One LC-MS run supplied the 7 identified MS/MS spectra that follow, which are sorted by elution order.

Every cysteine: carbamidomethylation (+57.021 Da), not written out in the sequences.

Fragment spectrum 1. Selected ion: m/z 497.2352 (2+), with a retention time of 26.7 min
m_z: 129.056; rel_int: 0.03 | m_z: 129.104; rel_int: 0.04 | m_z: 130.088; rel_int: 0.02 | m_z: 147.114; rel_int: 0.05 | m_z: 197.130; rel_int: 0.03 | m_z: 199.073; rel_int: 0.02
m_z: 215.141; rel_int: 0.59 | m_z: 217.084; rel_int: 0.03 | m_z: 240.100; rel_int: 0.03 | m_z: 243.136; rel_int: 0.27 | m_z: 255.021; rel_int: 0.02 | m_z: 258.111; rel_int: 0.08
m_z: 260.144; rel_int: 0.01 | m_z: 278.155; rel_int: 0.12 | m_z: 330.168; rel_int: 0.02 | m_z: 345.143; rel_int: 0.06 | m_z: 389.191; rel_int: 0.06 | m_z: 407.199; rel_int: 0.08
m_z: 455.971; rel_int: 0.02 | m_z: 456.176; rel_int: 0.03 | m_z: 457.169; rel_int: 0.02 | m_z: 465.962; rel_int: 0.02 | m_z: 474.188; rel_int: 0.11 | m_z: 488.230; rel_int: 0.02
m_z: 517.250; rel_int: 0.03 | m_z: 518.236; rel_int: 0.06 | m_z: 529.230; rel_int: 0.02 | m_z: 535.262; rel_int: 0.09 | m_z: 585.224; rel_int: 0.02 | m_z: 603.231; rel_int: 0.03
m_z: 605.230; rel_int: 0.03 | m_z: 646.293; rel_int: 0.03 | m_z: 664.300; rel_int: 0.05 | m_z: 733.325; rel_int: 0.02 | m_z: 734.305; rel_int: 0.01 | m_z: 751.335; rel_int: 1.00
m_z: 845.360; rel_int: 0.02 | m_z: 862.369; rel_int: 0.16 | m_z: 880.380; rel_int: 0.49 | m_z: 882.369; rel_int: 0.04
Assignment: IESEQEMK
P(correct): 0.99
Modified residues: none; Protein match: Butyrophilin subfamily 3 member A2 (BTN3A2, P78410); Neutral mass: 992.456 Da
Annotated peaks: 147.11 [y1 +K] | 278.16 [y2 +M] | 407.20 [y3 +E] | 535.26 [y4 +Q] | 664.30 [y5 +E] | 751.34 [y6 +S] | 880.38 [y7 +E] | 243.14 [b2 +IE] | 330.17 [b3 +S] | 129.10 [y1-18] | 130.09 [y1-17] | 260.14 [y2-18] | 389.19 [y3-18] | 517.25 [y4-18] | 518.24 [y4-17] | 646.29 [y5-18] | 733.33 [y6-18] | 734.31 [y6-17] | 862.37 [y7-18] | 215.14 [a2] | 488.23 [precursor-18(2+)] | 199.07 [internal ES-18] | 217.08 [internal ES] | 240.10 [internal EQ-18] | 258.11 [internal EQ] | 345.14 [internal SEQ] | 474.19 [internal ESEQ]

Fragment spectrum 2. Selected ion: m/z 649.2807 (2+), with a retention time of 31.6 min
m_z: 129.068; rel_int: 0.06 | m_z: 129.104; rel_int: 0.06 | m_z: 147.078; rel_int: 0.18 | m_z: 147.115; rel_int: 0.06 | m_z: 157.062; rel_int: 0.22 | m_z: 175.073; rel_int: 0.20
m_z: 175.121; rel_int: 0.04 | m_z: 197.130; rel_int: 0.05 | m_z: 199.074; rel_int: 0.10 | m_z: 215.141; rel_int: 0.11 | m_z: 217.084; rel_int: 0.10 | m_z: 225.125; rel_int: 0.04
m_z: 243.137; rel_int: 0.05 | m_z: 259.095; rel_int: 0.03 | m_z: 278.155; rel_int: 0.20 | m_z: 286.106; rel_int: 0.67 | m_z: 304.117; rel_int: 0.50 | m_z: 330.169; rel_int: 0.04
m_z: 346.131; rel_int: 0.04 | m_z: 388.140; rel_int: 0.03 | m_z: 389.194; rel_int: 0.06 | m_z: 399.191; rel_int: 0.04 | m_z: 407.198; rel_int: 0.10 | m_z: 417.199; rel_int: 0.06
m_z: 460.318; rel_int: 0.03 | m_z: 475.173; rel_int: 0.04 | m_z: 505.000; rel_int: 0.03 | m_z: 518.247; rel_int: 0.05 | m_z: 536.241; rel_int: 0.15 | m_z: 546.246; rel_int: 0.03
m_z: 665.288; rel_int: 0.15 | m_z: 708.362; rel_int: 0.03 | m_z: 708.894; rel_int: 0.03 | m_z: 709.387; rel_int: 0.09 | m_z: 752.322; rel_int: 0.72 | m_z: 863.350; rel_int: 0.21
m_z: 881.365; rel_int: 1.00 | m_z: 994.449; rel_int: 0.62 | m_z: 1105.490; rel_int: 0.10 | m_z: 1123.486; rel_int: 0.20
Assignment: SSEIESEQ[+0.9840]EMK
P(correct): 0.99
Modified residues: deamidation on Q8; Protein match: Butyrophilin subfamily 3 member A2 (BTN3A2, P78410); Neutral mass: 1296.547 Da
Annotated peaks: 147.12 [y1 +K] | 278.16 [y2 +M] | 407.20 [y3 +E] | 536.24 [y4 +Q[+0.9840]] | 665.29 [y5 +E] | 752.32 [y6 +S] | 881.37 [y7 +E] | 994.45 [y8 +I] | 1123.49 [y9 +E] | 175.07 [b2 +SS] | 304.12 [b3 +E] | 417.20 [b4 +I] | 546.25 [b5 +E] | 129.10 [y1-18] | 389.19 [y3-18] | 863.35 [y7-18] | 1105.49 [y9-18] | 157.06 [b2-18] | 286.11 [b3-18] | 399.19 [b4-18] | 147.08 [a2] | 518.25 [a5] | 199.07 [internal SE-18] | 215.14 [internal EI-28] | 217.08 [internal SE] | 225.13 [internal EI-18] | 243.14 [internal EI] | 259.10 [internal EQ[+0.9840]] | 330.17 [internal SEI] | 346.13 [internal ESE] | 388.14 [internal EQ[+0.9840]E] | 475.17 [internal ESEQ[+0.9840]]

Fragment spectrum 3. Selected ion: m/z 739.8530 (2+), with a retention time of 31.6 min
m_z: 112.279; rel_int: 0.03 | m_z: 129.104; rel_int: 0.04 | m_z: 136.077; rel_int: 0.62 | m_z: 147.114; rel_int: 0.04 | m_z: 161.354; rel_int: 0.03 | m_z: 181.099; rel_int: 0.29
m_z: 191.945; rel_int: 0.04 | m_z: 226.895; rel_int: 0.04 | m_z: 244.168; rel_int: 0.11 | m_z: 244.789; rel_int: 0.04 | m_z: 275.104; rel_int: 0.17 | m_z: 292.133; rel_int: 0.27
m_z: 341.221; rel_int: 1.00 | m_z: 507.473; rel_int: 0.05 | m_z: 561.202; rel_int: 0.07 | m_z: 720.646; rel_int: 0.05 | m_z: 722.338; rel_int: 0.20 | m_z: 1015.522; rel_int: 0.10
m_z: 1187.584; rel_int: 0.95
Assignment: YQGDNYNSPVPPK
P(correct): 0.90
Modified residues: none; Protein match: Interleukin enhancer-binding factor 3 (ILF3, Q12906); Neutral mass: 1477.691 Da
Annotated peaks: 147.11 [y1 +K] | 244.17 [y2 +P] | 341.22 [y3 +P] | 1015.52 [y9] | 1187.58 [y11 +GD] | 292.13 [b2 +YQ] | 129.10 [y1-18] | 275.10 [b2-17] | 561.20 [b5-17] | 136.08 [Y immonium]

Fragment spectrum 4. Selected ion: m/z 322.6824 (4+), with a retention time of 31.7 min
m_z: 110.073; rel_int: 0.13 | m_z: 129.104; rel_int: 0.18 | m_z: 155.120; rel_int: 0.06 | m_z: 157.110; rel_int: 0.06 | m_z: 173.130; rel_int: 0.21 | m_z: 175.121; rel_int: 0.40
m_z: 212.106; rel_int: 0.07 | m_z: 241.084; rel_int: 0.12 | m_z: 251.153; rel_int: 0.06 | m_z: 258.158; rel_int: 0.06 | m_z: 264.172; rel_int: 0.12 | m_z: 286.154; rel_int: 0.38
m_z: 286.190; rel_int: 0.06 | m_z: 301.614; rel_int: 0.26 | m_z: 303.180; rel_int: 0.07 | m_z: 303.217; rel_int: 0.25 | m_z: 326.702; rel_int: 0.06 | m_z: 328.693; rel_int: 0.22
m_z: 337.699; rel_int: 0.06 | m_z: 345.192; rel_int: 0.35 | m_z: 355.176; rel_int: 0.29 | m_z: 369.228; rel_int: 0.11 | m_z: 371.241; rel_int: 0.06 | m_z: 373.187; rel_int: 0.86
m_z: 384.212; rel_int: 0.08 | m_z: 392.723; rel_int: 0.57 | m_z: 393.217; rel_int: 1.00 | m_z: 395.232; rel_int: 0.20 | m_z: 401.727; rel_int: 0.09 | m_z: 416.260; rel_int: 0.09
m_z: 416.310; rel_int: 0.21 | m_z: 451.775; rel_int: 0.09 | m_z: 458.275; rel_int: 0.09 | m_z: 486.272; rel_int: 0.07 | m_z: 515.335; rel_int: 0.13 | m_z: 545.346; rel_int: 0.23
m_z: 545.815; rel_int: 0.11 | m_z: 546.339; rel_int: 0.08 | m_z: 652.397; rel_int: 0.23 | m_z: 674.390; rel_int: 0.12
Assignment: RESLQEELKR
P(correct): 0.99
Modified residues: none; Protein match: Butyrophilin subfamily 3 member A2 (BTN3A2, P78410); Neutral mass: 1286.700 Da
Annotated peaks: 175.12 [y1 +R] | 303.22 [y2 +K] | 545.35 [y4 +EL] | 674.39 [y5 +E] | 337.70 [y5(2+)] | 401.73 [y6(2+) +Q] | 458.28 [y7(2+) +L] | 286.15 [b2 +RE] | 373.19 [b3 +S] | 486.27 [b4 +L] | 157.11 [y1-18] | 286.19 [y2-17] | 264.17 [y4-18(2+)] | 328.69 [y5-18(2+)] | 392.72 [y6-18(2+)] | 393.22 [y6-17(2+)] | 355.18 [b3-18] | 258.16 [a2] | 345.19 [a3]

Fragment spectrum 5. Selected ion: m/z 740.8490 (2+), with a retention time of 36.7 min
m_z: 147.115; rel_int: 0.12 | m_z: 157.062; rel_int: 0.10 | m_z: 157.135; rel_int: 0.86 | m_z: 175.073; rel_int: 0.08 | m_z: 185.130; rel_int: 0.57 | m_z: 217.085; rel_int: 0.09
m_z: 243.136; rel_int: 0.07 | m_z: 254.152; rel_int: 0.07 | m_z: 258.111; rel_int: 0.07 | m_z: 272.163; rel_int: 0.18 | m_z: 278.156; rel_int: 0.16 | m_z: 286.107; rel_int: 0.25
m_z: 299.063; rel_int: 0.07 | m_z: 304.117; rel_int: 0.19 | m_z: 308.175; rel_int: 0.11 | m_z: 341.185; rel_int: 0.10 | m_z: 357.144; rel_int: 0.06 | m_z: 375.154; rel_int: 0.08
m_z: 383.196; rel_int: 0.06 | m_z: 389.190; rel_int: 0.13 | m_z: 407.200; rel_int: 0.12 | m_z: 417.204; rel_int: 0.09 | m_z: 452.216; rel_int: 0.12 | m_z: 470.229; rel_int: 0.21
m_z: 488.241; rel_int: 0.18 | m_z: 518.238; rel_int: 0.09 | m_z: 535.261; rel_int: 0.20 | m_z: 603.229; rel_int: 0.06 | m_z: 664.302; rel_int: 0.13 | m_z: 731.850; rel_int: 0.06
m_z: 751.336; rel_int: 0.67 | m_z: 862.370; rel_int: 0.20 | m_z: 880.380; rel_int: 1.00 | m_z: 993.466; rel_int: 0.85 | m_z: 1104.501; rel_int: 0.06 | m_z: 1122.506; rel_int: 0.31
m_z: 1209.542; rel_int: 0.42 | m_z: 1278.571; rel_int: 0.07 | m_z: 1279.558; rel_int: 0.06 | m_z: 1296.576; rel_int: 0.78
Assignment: ALSSEIESEQEMK
P(correct): 0.99
Modified residues: none; Protein match: Butyrophilin subfamily 3 member A2 (BTN3A2, P78410); Neutral mass: 1479.683 Da
Annotated peaks: 147.12 [y1 +K] | 278.16 [y2 +M] | 407.20 [y3 +E] | 535.26 [y4 +Q] | 664.30 [y5 +E] | 751.34 [y6 +S] | 880.38 [y7 +E] | 993.47 [y8 +I] | 1122.51 [y9 +E] | 1209.54 [y10 +S] | 1296.58 [y11 +S] | 185.13 [b2 +AL] | 272.16 [b3 +S] | 488.24 [b5 +SE] | 389.19 [y3-18] | 518.24 [y4-17] | 862.37 [y7-18] | 1104.50 [y9-18] | 1278.57 [y11-18] | 1279.56 [y11-17] | 254.15 [b3-18] | 341.19 [b4-18] | 470.23 [b5-18] | 157.14 [a2] | 731.85 [precursor-18(2+)] | 157.06 [internal SS-18] | 175.07 [internal SS] | 217.09 [internal SE] | 243.14 [internal EI] | 258.11 [internal EQ] | 286.11 [internal SSE-18] | 304.12 [internal SSE] | 417.20 [internal LSSE]

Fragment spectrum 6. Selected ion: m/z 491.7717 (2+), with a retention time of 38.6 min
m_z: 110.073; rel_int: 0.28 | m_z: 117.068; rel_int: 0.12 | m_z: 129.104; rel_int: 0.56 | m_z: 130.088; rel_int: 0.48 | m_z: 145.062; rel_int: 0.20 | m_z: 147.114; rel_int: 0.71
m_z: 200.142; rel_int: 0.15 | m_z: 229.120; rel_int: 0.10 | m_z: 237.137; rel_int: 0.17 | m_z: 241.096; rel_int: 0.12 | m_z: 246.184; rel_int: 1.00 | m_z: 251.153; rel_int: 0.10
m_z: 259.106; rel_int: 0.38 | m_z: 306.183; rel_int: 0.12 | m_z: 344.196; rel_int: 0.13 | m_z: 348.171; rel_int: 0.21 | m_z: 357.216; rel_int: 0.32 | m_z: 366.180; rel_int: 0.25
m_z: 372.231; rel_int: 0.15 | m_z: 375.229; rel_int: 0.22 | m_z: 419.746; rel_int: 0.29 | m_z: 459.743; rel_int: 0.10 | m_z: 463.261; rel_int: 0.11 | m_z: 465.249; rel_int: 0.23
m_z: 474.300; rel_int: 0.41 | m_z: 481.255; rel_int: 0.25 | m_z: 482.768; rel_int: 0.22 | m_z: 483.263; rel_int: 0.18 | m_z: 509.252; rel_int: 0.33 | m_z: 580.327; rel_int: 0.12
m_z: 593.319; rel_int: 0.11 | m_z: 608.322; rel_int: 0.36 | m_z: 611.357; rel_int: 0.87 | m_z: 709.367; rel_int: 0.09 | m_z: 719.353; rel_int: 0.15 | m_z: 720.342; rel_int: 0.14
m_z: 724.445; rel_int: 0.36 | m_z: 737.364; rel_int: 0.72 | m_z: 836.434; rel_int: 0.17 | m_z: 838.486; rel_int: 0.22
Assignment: GSNLHVEVK
P(correct): 0.99
Modified residues: none; Protein match: Butyrophilin subfamily 3 member A2 (BTN3A2, P78410); Neutral mass: 981.529 Da
Annotated peaks: 147.11 [y1 +K] | 246.18 [y2 +V] | 375.23 [y3 +E] | 474.30 [y4 +V] | 611.36 [y5 +H] | 306.18 [y5(2+)] | 724.45 [y6 +L] | 838.49 [y7 +N] | 419.75 [y7(2+)] | 463.26 [y8(2+) +S] | 145.06 [b2 +GS] | 259.11 [b3 +N] | 509.25 [b5 +LH] | 608.32 [b6 +V] | 737.36 [b7 +E] | 836.43 [b8 +V] | 129.10 [y1-18] | 130.09 [y1-17] | 357.22 [y3-18] | 241.10 [b3-18] | 719.35 [b7-18] | 720.34 [b7-17] | 117.07 [a2] | 481.26 [a5] | 580.33 [a6] | 709.37 [a7] | 482.77 [precursor-18(2+)] | 483.26 [precursor-17(2+)] | 229.12 [internal VE] | 237.14 [internal HV] | 251.15 [internal LH] | 348.17 [internal HVE-18] | 366.18 [internal HVE] | 465.25 [internal HVEV] | 110.07 [H immonium]

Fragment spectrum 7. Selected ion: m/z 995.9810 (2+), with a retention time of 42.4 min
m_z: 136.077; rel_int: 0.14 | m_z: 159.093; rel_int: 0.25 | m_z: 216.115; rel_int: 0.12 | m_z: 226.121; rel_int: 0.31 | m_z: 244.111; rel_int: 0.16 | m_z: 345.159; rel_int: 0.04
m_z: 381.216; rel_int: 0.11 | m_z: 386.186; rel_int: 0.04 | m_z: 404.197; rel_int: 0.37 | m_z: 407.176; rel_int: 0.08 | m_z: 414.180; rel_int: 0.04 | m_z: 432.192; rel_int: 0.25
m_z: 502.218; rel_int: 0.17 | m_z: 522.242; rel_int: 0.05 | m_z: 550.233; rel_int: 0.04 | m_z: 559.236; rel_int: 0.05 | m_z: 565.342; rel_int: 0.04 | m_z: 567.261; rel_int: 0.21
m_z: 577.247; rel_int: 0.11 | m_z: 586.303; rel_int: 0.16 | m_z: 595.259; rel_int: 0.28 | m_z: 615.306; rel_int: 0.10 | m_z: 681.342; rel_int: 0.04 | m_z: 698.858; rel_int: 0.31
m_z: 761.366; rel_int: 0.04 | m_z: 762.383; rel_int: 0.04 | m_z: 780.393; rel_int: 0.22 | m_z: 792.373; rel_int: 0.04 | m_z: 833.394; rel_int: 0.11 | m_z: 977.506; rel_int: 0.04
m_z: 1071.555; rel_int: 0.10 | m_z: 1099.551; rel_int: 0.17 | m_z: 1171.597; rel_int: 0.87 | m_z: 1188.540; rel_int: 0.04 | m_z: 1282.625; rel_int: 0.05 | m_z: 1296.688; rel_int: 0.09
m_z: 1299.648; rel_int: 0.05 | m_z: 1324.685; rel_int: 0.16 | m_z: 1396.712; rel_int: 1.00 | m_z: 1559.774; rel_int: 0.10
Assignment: STGWYPQPQIQWSNNKG
P(correct): 0.90
Modified residues: none; Protein match: Butyrophilin subfamily 3 member A1 (BTN3A1, O00481); Neutral mass: 1989.947 Da
Annotated peaks: 833.39 [y7] | 1171.60 [y10 +PQI] | 586.30 [y10(2+)] | 1299.65 [y11 +Q] | 1396.71 [y12 +P] | 698.86 [y12(2+)] | 1559.77 [y13 +Y] | 780.39 [y13(2+)] | 432.19 [b4] | 595.26 [b5 +Y] | 1282.63 [y11-17] | 414.18 [b4-18] | 577.25 [b5-18] | 404.20 [a4] | 567.26 [a5] | 216.12 [internal GW-28] | 226.12 [internal PQ] | 244.11 [internal GW] | 345.16 [internal TGW] | 407.18 [internal GWY] | 136.08 [Y immonium] | 159.09 [W immonium]

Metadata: Species: Homo sapiens. The peptide ions were fragmented by HCD.